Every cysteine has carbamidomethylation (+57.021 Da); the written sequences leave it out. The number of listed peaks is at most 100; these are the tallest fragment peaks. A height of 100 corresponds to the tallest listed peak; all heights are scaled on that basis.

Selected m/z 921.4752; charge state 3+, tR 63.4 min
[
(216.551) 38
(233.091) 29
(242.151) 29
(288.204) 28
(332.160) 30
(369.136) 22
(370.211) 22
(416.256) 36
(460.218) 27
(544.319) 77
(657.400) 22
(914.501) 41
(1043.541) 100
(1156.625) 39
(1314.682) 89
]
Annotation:
* 288.20 = y2
* 416.26 = y3
* 544.32 = y4
* 657.40 = y5
* 914.50 = y7
* 1043.54 = y8
* 1156.63 = y9
* 1314.68 = y11
Candidate: YCVQLSQIQSQISALEEQLQQIR (0.90)
Molecular formula: C118H196N34O40S | Theoretical neutral mass: 2761.4069 Da | Observed mass: 2761.404 Da | Residues whose order the peaks leave open: Y1-I12, S13-A14, E17-Q18, I22-R23

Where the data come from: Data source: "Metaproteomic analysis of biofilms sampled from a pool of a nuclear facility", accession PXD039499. Enzyme used for proteolysis: trypsin. The spectra were recorded on Q Exactive HF.